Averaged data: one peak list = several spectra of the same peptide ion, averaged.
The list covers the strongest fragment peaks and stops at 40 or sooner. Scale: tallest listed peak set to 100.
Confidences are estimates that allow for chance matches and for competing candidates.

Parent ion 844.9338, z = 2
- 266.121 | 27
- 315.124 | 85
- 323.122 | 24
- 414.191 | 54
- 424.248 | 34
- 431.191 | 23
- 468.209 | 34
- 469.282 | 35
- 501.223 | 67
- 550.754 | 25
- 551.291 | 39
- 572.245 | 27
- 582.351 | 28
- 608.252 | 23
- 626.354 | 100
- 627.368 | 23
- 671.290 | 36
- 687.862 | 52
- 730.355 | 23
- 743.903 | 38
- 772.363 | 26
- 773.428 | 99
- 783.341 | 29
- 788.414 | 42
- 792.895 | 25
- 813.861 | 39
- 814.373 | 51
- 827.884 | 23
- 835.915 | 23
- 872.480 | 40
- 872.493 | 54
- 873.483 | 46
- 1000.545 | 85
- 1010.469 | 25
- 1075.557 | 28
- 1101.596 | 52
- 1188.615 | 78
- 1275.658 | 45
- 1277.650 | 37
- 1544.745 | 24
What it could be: {"DAQVSSTQVFTLQHK": "99%"}
Matched intensity: 60%
Backbone bonds with an ion: 9 of 14
Assigned peaks:
  626.354 y5
  773.428 y6 +F
  872.493 y7 +V
  1000.545 y8 +Q
  1101.596 y9 +T
  551.291 y9++
  1188.615 y10 +S
  1275.658 y11 +S
  687.862 y12++ +V
  315.124 b3 +DAQ
  414.191 b4 +V
  501.223 b5 +S
  1277.650 b12
  671.290 b7-H2O
  835.915 precursor-H2O++
  266.121 internal QH
  627.368 y5 13C
  873.483 y7 13C

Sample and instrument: Material from Zea mays was analysed. Frag. method: CID.